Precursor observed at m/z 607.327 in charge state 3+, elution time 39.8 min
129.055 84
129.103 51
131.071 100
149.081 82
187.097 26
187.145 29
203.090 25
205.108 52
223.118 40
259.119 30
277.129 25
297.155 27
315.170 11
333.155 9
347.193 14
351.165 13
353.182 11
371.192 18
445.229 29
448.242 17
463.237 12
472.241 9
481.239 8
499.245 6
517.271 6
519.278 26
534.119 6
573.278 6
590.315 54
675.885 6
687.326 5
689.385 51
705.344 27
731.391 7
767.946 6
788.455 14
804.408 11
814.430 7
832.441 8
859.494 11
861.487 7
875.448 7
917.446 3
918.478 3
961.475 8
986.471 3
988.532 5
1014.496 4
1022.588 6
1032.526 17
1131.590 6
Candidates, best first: {"TLKGETTTEAVVAATAEK": "75%"}
Measured neutral mass: 1818.959 Da
Assigned peaks: 590.315 is y6, 129.103 is y1-H2O, 689.385 is y7, 187.145 is a2, 519.278 is y5, 1032.526 is b10, 448.242 is y4, 347.193 is y3, 788.455 is y8, 859.494 is y9, 472.241 is b9-H2O 2+, 832.441 is b8, 481.239 is b9 2+, 961.475 is b9, 814.430 is b8-H2O, 731.391 is b7, 1131.590 is b11, 988.532 is y10, 1014.496 is b10-H2O

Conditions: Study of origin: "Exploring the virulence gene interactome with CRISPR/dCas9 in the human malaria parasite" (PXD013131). This one is from Plasmodium falciparum 3D7. Sample conditions: strain: 3D7. Digested with trypsin. How were the spectra acquired? On Q Exactive HF-X, using HCD.